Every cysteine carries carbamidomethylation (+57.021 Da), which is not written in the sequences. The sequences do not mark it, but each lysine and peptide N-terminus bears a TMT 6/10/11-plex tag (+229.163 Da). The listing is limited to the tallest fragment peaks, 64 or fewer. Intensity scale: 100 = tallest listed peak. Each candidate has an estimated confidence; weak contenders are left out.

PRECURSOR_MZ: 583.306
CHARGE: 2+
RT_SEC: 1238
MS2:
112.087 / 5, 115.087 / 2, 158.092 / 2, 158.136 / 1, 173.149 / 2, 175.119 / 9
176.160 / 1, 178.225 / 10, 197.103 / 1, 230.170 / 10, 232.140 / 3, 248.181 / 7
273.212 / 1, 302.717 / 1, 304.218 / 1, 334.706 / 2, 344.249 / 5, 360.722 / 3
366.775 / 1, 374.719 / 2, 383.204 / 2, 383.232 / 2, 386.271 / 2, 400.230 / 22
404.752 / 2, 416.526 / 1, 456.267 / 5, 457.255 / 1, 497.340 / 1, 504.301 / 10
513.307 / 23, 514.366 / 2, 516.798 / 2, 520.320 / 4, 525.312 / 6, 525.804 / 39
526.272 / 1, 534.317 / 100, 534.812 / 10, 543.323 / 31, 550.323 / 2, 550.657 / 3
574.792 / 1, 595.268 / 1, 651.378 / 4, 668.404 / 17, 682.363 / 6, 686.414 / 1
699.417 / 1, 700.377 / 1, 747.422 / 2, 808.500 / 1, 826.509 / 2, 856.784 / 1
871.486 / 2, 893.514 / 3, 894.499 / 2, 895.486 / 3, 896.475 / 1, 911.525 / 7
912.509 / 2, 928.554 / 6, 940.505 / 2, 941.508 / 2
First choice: RGVGS[Phospho]PAGR (confidence 0.99)
Modified residues: phosphorylation on S5; Elemental formula: C42[13C]4H82N16[15N]O16P; Matched intensity: 46%; Bonds covered: 4 of 8; Taxon: Mus musculus; Observed mass: 1164.597 Da; Order not shown by the fragments: G2-S5, P6-A7
Fragment matches:
y1 175.119
y2 232.140
y4 400.230
b1 386.271
y1-NH3 158.092
y4-NH3 383.204
y6-H3PO4 526.272
y8-H3PO4 682.363
b5-H3PO4 668.404
b5-H3PO4²⁺ 334.706
b6-H3PO4²⁺ 383.232
b8-H3PO4 893.514
a3 514.366
precursor-H3PO4²⁺ 534.317
precursor-NH3²⁺ 574.792
immonium R-NH3 112.087
intact tag 230.170

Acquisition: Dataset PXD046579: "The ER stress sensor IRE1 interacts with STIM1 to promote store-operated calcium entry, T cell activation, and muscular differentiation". Sample origin: Mus musculus. Conditions of this sample: strain: mouse embryonic fibroblasts; material: cells; medium: 25 mM glucose medium; extract: Fe-NTA phosphopeptide enrichment; mixed genotypes: IRE1 knockout and IRE1 knockout with IRE1-HA re-expression. The digestion used trypsin. The instrument was Orbitrap Fusion Lumos, and the fragmentation method was HCD.